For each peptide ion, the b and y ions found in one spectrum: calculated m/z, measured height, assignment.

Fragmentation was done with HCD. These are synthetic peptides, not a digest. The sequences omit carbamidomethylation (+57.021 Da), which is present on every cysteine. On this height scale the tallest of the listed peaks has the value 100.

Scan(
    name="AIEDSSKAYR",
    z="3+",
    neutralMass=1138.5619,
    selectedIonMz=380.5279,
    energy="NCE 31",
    mz_values=[175.119,185.128,269.161,312.677,338.182,356.193,409.219,413.706,478.228,534.770,537.314,624.346,711.378,826.405,955.448],
    intensity_values=[24,12,10,15,31,48,100,34,42,6,40,36,46,28,11],
    ion=["y1","b2","y4 2+","y5 2+","y2","y6 2+","y3","y7 2+","y8 2+","y9 2+","y4","y5","y6","y7","y8"]
)

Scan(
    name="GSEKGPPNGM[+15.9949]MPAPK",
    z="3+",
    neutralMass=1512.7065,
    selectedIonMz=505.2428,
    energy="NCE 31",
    mz_values=[145.061,147.113,206.631,244.166,274.103,278.640,315.203,327.166,345.669,374.180,384.188,402.198,412.255,412.698,459.220,479.728,528.254,543.296,556.273,620.812,653.325,685.334,690.331,747.353,767.368,824.390,861.396,958.448],
    intensity_values=[13,27,5,100,3,17,14,11,3,3,8,11,95,9,42,3,9,39,34,8,4,15,10,37,5,11,15,15],
    ion=["b2","y1","y4 2+","y2","b3","b6 2+","y3","b7 2+","y6 2+","y7 2+","b8 2+","b4","y4","b9 2+","b5","y9 2+","y10 2+","y5","b6","y12 2+","b7","y13 2+","y6","y7","b8","b9","y8","y9"]
)

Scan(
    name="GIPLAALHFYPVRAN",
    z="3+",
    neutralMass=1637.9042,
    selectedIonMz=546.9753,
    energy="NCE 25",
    mz_values=[171.113,556.320,594.320,629.838,686.380,719.383,734.907,866.452],
    intensity_values=[11,21,7,43,18,7,100,7],
    ion=["b2","y5","y10 2+","y11 2+","y12 2+","y6","y13 2+","y7"]
)

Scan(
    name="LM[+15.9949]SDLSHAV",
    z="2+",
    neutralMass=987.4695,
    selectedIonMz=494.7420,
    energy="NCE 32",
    mz_values=[118.086,189.123,261.127,326.182,348.159,400.684,413.214,436.203,438.200,463.186,526.298,576.270,641.325,663.302,728.357,800.361,875.393],
    intensity_values=[5,10,42,45,5,17,37,6,13,6,21,2,17,5,100,1,31],
    ion=["y1","y2","b2","y3","b3","b7 2+","y4","b8 2+","y8 2+","b4","y5","b5","y6","b6","y7","b7","y8"]
)

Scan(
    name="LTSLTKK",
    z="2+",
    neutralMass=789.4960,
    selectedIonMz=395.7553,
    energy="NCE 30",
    mz_values=[147.113,215.139,275.208,302.171,339.213,376.255,489.340,576.372,677.419],
    intensity_values=[22,32,13,4,6,19,11,100,89],
    ion=["y1","b2","y2","b3","y6 2+","y3","y4","y5","y6"]
)

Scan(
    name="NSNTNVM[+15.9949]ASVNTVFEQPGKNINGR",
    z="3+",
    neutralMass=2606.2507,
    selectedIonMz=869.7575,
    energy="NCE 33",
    mz_values=[175.119,202.082,232.140,316.125,346.183,417.173,428.243,459.267,573.310,630.328,730.386,758.427,787.408,855.480,880.458,983.538,1112.581,1259.649,1358.718,1459.765,1573.808],
    intensity_values=[10,18,5,7,13,9,8,8,13,11,7,9,9,100,9,29,26,42,14,11,14],
    ion=["y1","b2","y2","b3","y3","b4","y8 2+","y4","y5","y11 2+","y13 2+","y7","y14 2+","y8","y16 2+","y9","y10","y11","y12","y13","y14"]
)

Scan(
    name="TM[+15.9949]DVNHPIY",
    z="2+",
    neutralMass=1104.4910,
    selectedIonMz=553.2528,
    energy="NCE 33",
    mz_values=[182.081,249.090,295.165,357.647,364.117,392.218,406.174,462.716,463.186,502.729,529.277,577.229,643.320,714.288,742.388,811.340,857.415,924.424,1004.451],
    intensity_values=[40,68,22,33,44,94,11,11,12,9,23,12,29,49,22,4,100,4,12],
    ion=["y1","b2","y2","b6 2+","b3","y3","b7 2+","b8 2+","b4","y8 2+","y4","b5","y5","b6","y6","b7","y7","b8","y8"]
)

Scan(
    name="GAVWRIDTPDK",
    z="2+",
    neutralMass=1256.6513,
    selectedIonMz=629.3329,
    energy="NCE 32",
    mz_values=[129.066,147.113,228.134,262.140,359.193,450.240,460.240,498.767,515.769,565.304,570.315,575.267,600.822,683.399,688.351,798.426,844.452,899.473,1111.553],
    intensity_values=[5,92,8,23,63,1,41,2,8,14,19,4,3,4,6,100,7,46,36],
    ion=["b2","y1","b3","y2","y3","b8 2+","y4","b9 2+","y8 2+","y9 2+","b5","y5","y10 2+","b6","y6","b7","y7","b8","b10"]
)